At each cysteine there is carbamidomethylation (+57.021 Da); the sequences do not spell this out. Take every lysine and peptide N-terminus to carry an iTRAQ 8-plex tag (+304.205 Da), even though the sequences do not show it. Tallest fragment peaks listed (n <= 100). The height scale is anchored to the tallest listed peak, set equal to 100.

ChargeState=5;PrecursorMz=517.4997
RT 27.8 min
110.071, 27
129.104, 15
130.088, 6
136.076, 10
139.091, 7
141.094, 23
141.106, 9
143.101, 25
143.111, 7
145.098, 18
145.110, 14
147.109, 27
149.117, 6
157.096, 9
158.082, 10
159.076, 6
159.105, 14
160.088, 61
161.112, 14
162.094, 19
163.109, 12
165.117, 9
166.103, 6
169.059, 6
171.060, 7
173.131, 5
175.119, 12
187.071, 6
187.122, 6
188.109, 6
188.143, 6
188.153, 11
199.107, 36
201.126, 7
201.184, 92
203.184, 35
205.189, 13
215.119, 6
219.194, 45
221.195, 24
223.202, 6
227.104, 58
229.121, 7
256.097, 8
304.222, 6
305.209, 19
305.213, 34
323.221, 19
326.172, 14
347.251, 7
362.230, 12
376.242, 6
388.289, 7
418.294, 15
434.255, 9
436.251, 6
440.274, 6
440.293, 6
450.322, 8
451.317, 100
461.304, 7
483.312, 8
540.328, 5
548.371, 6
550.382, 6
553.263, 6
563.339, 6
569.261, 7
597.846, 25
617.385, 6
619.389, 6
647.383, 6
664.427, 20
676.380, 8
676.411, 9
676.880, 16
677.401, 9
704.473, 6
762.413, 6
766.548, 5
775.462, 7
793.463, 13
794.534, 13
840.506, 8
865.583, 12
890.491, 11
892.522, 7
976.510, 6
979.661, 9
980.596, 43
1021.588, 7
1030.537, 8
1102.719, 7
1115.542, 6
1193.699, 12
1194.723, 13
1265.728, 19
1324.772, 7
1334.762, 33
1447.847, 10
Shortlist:
* GKADVDASLPEVEGGVK [confident]
Mods: only the fixed ones; Formula: C92[13C]21H191N28[15N]3O36; Bonds covered: 13 of 16; Protein match: AHNAK nucleoprotein (Ahnak, E9Q616); Organism: Mus musculus; Residues the ladder does not order: L9-P10, E11-V12
Identified fragments:
305.213: tag ion
326.172: int PEV
362.230: b1
451.317: y1
540.328: b5++
550.382: y2
597.846: b6++
664.427: y4
676.880: b8++
766.548: a2
775.462: y5-H2O
793.463: y5
794.534: b2
865.583: b3
980.596: b4
1021.588: y7
1265.728: b7
1334.762: b8-H2O
1447.847: b9-H2O

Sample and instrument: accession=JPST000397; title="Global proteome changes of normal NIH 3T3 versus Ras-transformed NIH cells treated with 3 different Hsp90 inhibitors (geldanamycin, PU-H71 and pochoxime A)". Species of origin: Mus musculus. The peptides result from digestion with trypsin. What were the spectra measured on? TripleTOF 5600.